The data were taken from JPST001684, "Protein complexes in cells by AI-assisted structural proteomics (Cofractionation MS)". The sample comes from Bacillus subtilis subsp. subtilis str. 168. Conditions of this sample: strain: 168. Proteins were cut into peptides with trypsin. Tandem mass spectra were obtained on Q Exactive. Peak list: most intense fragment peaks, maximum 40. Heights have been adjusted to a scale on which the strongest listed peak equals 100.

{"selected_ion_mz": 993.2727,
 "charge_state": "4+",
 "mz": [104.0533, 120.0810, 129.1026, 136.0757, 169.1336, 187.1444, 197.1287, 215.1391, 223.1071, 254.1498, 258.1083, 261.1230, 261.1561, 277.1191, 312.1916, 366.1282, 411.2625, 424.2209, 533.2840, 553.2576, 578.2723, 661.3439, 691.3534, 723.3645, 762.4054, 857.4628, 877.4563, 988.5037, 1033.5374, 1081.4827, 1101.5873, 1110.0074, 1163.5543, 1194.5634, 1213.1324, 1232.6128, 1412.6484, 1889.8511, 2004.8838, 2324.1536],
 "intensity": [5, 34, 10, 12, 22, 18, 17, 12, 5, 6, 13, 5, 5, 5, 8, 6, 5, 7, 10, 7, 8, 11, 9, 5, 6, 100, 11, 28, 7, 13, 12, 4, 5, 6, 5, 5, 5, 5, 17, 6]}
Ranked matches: {"LKYEDIPEFPVSTVE(+14.02)GHAGQLVLGTLEGVSVIAM(+15.99)QGR": 0.15, "LKYEDIPEFPVSTVEGHAGQLVLGTLE(+14.02)GVSVIAM(+15.99)QGR": 0.15, "another sequence or form": 0.70}
Positional isomers that this scan does not fully resolve.
Precursor neutral mass: 3969.062 Da
Assignments (best match):
y5 578.27
y6 691.35
y8 877.46
y10 1033.54
b6 762.41
b8 988.50
b10 1232.61
imm. M 104.05
imm. F 120.08
imm. Y 136.08